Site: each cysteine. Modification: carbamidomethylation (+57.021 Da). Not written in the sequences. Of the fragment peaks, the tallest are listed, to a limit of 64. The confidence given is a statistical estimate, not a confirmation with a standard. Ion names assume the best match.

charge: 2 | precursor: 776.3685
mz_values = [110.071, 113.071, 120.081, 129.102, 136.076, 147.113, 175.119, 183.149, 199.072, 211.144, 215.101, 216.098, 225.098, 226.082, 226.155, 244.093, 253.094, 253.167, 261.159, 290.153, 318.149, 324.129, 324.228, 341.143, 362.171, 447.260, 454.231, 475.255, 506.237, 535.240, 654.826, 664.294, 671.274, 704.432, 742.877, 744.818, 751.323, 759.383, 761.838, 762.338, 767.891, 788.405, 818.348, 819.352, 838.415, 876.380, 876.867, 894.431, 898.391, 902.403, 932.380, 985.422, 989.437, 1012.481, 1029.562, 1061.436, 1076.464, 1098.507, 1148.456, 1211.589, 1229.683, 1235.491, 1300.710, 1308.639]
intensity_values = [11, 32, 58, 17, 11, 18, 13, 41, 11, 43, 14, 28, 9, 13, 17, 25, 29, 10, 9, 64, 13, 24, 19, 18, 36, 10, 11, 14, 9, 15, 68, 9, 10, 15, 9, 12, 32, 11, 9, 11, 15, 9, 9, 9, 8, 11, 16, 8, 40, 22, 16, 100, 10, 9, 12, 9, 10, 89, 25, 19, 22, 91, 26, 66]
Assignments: 175.119 is y1 +R, 664.294 is y6, 751.323 is y7 +S, 898.391 is y8 +F, 985.422 is y9 +S, 1098.507 is y10 +L, 1211.589 is y11 +I, 1308.639 is y12 +P, 654.826 is y12 2+, 244.093 is b2 +NE, 341.143 is b3 +P, 454.231 is b4 +I, 226.082 is b2-H2O, 216.098 is a2, 183.149 is internal PI-CO, 211.144 is internal PI, 324.228 is internal PIL, 120.081 is imm. F
Plausible peptides:
1. NEPILSFSEGSSER, 99%
Modifications: none
Chemical formula: C65H102N18O26
Calculated mass: 1550.7213 Da
Intensity explained: 47%
Bonds covered: 8 of 13
Order taken from the database: N1-E2, E9-E13

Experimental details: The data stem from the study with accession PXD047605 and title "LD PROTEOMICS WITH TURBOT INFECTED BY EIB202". Taxonomy: Scophthalmus maximus. Recorded for this sample: material: liver lipid droplets; time: 48 hours post-injection; treatment: PBS injection (control). The digestion used trypsin. Spectra were recorded on Q Exactive HF using HCD fragmentation.